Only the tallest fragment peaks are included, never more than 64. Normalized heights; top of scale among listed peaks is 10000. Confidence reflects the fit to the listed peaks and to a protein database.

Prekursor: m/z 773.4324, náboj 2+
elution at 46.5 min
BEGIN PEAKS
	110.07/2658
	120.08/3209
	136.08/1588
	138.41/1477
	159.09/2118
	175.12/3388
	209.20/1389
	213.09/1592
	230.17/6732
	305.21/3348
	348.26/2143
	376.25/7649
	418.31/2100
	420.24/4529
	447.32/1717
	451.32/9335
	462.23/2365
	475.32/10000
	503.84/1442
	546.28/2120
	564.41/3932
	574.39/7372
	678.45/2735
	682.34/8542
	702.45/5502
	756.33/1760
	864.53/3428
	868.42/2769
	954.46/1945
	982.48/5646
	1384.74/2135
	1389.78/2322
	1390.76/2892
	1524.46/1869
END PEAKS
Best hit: (+304.21)-DFDWNLK(+304.21) (99%)
Elemental formula: C60[13C]14H110N12[15N]4O19; Calculated mass: 1544.8484 Da; Precursor error: +1.2 ppm; Explained intensity: 40%; Bonds covered: 5 of 6; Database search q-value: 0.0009; Measured neutral mass: 1544.850 Da; Order not fixed by the main ion series: F2-D3
Identified fragments: {"y1": 451.32, "y2": 564.41, "y3": 678.45, "y4": 864.53, "b1": 420.24, "b3": 682.34, "b4": 868.42, "b5": 982.48, "imm F": 120.08, "imm W": 159.09, "whole tag": 305.21}

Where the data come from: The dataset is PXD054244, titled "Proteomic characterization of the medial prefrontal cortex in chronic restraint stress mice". Sample source (organism): Mus musculus. Sample conditions: material: medial prefrontal cortex. The proteins had been digested by trypsin. The measurements were made on Orbitrap Fusion Lumos.